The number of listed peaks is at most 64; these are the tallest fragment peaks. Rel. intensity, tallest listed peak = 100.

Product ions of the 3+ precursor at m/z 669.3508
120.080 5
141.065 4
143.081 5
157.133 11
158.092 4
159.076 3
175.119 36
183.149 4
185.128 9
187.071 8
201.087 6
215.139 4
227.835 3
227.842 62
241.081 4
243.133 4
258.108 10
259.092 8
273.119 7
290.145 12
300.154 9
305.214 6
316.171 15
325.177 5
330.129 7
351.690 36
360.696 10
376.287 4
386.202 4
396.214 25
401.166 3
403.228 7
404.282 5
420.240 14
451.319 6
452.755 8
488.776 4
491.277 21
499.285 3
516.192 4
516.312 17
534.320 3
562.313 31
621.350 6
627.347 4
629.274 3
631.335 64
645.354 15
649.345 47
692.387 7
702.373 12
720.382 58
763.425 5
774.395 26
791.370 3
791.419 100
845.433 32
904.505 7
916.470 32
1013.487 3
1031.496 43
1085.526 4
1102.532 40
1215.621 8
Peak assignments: 175.119 [y1 +R]; 290.145 [y2 +D]; 403.228 [y3 +L]; 516.312 [y4 +L]; 645.354 [y5 +E]; 774.395 [y6 +E]; 845.433 [y7 +A]; 916.470 [y8 +A]; 1031.496 [y9 +D]; 1102.532 [y10 +A]; 1215.621 [y11 +L]; 420.240 [b1 +(tmtpro)-D]; 491.277 [b2 +A]; 562.313 [b3 +A]; 649.345 [b4 +S]; 720.382 [b5 +A]; 791.419 [b6 +A]; 904.505 [b7 +L]; 158.092 [y1-NH3]; 273.119 [y2-NH3]; 386.202 [y3-NH3]; 499.285 [y4-NH3]; 627.347 [y5-H2O]; 1013.487 [y9-H2O]; 631.335 [b4-H2O]; 702.373 [b5-H2O]; 534.320 [a3]; 621.350 [a4]; 692.387 [a5]; 763.425 [a6]; 141.065 [internal-AS-H2O]; 143.081 [internal-AA]; 157.133 [internal-AL-CO]; 159.076 [internal-AS]; 185.128 [internal-AL]; 187.071 [internal-AD]; 201.087 [internal-AE]; 215.139 [internal-EL-CO]; 241.081 [internal-EE-H2O]; 243.133 [internal-EL]; 258.108 [internal-ADA]; 259.092 [internal-EE]; 300.154 [internal-LAD]; 330.129 [internal-AEE]; 401.166 [internal-AAEE]; 305.214 [cleaved tag]
Interpretation: (tmtpro)-DAASAALADAAEELLDR - almost certain, 99%
Molecular formula: C78[13C]7H141N21[15N]2O32
Mass error: +0.9 ppm
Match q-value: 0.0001
Protein match: Glutamate-rich protein 1 (ERICH1, Q86X53)
Protein positions: 359-375
Taxon: Homo sapiens
Observed mass: 2005.031 Da
Order not shown by the fragments: none

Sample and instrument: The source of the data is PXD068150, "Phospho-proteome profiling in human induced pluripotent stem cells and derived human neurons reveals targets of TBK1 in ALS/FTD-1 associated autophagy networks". Organism: Homo sapiens. Digestion of the proteins employed trypsin. Which fragmentation method? HCD.